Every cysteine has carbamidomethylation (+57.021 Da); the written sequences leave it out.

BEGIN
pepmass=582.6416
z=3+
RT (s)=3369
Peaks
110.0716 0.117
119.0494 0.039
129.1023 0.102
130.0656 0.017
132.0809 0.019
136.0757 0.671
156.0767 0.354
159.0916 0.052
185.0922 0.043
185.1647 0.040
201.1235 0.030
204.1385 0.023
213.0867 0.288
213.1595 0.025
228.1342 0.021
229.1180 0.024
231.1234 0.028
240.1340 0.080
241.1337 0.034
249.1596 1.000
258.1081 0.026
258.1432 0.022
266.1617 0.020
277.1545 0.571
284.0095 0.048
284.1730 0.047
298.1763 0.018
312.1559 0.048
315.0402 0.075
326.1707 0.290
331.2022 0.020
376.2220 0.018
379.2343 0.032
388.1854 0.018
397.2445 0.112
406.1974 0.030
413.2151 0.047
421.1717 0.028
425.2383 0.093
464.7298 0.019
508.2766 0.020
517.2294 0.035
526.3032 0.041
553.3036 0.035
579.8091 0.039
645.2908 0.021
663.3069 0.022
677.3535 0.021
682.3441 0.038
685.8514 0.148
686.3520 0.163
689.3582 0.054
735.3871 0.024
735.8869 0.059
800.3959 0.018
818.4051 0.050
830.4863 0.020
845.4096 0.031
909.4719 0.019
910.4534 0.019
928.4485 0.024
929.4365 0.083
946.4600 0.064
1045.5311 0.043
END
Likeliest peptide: YLVPDLVQEYIEKH [0.99]
Chemical formula: C82H124N18O24 | Monoisotopic mass: 1744.9036 Da | Explained intensity: 84% | From protein: Nicotinamide/nicotinic acid mononucleotide adenylyltransferase 1 (NMNAT1, Q9HAN9) | Precursor neutral mass: 1744.903 Da | Order not fixed by the main ion series: Y1-L2, P4-D5
Fragment annotation: 249.1596: a2, 136.0757: immonium Y, 277.1545: b2, 156.0767: y1, 326.1707: int PDL, 213.0867: int PD, 686.3520: y11^2+i, 685.8514: y11^2, 110.0716: immonium H, 425.2383: int LVPD, 929.4365: y7-NH3, 240.1340: int EK-H2O, 946.4600: y7, 689.3582: y5, 818.4051: y6, 312.1559: int VPD, 284.1730: y2, 413.2151: y3, 1045.5311: y8, 185.0922: int PD-CO, 526.3032: y4, 185.1647: int LV-CO, 579.8091: y9^2, 682.3441: int PDLVQE, 406.1974: int EYI, 201.1235: int DL-CO, 421.1717: int QEY, 258.1081: int QE, 213.1595: int LV, 735.3871: y12^2, 928.4485: y7-H2O, 229.1180: int DL, 258.1432: int EK, 228.1342: int VQ, 266.1617: y2-H2O, 464.7298: y7-H2O^2, 388.1854: int EYI-H2O, 376.2220: b3, 800.3959: y6-H2O

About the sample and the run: The sample comes from Homo sapiens. Which fragmentation method? HCD.